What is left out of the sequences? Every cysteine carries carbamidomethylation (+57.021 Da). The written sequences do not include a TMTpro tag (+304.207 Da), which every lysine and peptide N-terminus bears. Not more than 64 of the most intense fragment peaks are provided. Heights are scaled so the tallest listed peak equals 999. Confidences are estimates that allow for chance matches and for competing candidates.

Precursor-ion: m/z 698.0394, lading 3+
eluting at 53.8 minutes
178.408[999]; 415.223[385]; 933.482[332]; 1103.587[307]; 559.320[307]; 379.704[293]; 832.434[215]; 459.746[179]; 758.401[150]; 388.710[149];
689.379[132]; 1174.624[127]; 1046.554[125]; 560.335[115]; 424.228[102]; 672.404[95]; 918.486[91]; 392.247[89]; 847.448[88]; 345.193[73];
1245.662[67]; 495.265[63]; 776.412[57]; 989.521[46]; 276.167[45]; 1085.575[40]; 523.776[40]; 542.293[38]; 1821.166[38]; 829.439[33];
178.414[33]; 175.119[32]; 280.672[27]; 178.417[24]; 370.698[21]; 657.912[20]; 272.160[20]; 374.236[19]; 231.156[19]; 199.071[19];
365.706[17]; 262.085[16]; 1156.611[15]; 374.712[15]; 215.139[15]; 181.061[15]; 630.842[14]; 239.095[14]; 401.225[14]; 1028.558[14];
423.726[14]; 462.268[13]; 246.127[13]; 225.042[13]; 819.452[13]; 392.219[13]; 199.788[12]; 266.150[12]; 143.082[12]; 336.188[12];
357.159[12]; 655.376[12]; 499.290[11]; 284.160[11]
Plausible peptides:
1. SPAESAAAGLTCLPSVTR, 0.99
Chemical formula: C82[13C]7H151N23[15N]2O30S
Precursor mass error: +0.4 ppm
Matched intensity: 50%
Cleavages seen: 15 of 17
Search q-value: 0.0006
From protein: Vesicle transport protein SFT2C (SFT2D3, Q587I9)
Neutral mass: 2091.096 Da
Residues the ladder does not order: P2-A3, S15-V16
Ions assigned: internal AA 143.082 | y_1 175.119 | internal LT 215.139 | internal TC 262.085 | internal PSV-H2O 266.150 | internal GLT 272.160 | y_2 276.167 | internal PSV 284.160 | b_1 392.247 | y_4 462.268 | y_5-NH3 542.293 | y_5 559.320 | b_3 560.335 | y_6-NH3 655.376 | y_6 672.404 | b_4 689.379 | b_5-H2O 758.401 | b_5 776.412 | a_6 819.452 | b_6-H2O 829.439 | y_7 832.434 | b_6 847.448 | b_7 918.486 | y_8 933.482 | b_8 989.521 | y_9-H2O 1028.558 | b_9 1046.554 | y_10-H2O 1085.575 | y_10 1103.587 | y_11-H2O 1156.611 | y_11 1174.624 | y_12 1245.662

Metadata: The sample originates from Homo sapiens. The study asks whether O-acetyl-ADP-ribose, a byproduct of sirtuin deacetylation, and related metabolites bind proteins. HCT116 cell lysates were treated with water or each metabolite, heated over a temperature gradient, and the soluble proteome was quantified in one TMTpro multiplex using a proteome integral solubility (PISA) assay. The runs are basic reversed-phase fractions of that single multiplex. Sample conditions: strain: HCT116; material: cell lysate; extract: soluble fraction after 48-58 °C heat gradient; multiplexed treatments: water control, O-acetyl-ADP-ribose, ADP-ribose, nicotinamide, NAD, AMP (1 mM each). Proteolytic enzyme: trypsin. Acquisition details: instrument Orbitrap Fusion Lumos, fragmentation HCD.